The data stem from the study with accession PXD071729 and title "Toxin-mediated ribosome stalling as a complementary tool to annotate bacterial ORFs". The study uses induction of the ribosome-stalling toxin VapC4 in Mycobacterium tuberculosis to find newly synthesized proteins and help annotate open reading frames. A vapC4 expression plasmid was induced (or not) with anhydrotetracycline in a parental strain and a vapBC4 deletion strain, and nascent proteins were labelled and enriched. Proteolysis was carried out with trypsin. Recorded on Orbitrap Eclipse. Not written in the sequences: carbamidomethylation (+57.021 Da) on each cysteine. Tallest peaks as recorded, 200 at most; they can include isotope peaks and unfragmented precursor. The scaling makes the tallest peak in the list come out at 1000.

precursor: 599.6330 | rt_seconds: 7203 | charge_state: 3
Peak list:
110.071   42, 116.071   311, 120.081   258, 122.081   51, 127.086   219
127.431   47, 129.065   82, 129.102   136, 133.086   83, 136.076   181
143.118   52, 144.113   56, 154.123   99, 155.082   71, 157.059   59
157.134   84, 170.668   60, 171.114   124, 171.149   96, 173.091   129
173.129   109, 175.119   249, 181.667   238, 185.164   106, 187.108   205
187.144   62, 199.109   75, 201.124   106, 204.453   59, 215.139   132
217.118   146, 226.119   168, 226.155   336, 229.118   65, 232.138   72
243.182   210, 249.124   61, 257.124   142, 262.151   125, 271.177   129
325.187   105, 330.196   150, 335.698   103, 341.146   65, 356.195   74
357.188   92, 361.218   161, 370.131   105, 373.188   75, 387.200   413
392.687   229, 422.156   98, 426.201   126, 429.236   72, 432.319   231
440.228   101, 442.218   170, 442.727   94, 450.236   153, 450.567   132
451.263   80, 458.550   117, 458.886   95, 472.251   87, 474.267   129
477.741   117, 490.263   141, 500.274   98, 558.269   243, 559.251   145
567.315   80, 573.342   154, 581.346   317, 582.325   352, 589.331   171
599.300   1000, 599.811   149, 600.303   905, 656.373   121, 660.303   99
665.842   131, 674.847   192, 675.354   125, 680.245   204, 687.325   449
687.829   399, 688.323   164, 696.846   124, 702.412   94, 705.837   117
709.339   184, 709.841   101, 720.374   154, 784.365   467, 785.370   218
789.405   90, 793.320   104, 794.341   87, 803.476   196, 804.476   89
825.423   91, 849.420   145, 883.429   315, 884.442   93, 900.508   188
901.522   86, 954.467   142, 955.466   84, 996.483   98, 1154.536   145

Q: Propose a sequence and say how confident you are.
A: HYSLGPEVAAEQQVATP
Match confidence: 0.99
Other possibilities: none in contention

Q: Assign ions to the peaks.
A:
- y1, 116.071
- y2, 217.118
- b5, 558.269
- b7, 784.365
- b7++, 392.687
- b8, 883.429
- b8++, 442.218
- b9, 954.467
- b9++, 477.741
- b11, 1154.536
- b13++, 705.837
- y2-H2O, 199.109
- y8-H2O, 825.423
- int. QQV, 356.195
- imm(H), 110.071
- imm(Y), 136.076
- b7 M+1, 785.370
- b9 M+1, 955.466

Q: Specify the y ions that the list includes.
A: y1 and y2.

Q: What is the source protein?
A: Multidrug efflux system ATP-binding protein Rv1218c (Rv1218c, O86311), residues 295 to 311.